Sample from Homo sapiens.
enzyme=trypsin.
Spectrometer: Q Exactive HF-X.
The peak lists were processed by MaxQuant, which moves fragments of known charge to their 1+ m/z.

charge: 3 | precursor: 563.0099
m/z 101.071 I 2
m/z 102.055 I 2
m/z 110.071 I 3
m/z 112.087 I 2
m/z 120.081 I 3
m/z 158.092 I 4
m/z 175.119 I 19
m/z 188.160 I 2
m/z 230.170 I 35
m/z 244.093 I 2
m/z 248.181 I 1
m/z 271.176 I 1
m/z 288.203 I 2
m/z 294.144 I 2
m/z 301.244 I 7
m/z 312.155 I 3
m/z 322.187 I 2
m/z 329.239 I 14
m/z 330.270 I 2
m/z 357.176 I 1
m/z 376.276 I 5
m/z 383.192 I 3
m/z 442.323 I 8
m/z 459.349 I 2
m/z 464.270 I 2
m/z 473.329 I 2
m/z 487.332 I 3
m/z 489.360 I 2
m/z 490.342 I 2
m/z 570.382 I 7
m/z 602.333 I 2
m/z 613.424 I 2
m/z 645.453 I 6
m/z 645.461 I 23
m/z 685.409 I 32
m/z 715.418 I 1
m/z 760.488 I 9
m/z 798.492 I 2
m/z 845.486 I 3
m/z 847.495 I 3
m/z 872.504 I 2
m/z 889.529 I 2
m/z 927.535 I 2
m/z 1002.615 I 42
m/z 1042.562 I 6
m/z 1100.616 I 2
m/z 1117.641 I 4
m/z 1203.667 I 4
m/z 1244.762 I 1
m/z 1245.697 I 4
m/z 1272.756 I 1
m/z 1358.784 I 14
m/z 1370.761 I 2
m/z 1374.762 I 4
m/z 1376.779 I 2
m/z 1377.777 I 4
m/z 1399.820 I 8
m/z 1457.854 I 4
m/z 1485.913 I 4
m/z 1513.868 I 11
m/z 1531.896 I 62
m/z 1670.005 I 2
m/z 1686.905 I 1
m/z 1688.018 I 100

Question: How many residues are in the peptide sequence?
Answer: It contains 10 residues.

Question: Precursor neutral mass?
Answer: It comes to 1686.008 Da, via (m/z − 1.00728) × 3.

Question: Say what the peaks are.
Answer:
- y1, 175.119
- y2, 288.203
- y3, 645.461
- y4, 760.488
- y5, 889.529
- y6, 1002.615
- y7, 1117.641
- y8, 1245.697
- y9, 1358.784
- b1, 329.239
- b2, 442.323
- b3, 570.382
- b4, 685.409
- b5, 798.492
- b6, 927.535
- b7, 1042.562
- b8, 1399.820
- y1-17, 158.092
- y2-17, 271.176
- y5-17, 872.504
- y7-17, 1100.616
- a1, 301.244
- QD internal, 244.093
- LQD internal, 357.176
- EDK(tmt) internal, 602.333
- LEDK(tmt) internal, 715.418
- imm Q, 101.071
- imm E, 102.055
- imm R-17, 112.087
- whole tag, 230.170

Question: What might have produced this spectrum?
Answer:
  (tmt)-VLQDLEDK(tmt)IR	very high

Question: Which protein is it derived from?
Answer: Pleckstrin homology domain-containing family A member 7 (PLEKHA7, Q6IQ23), residues 704 to 713.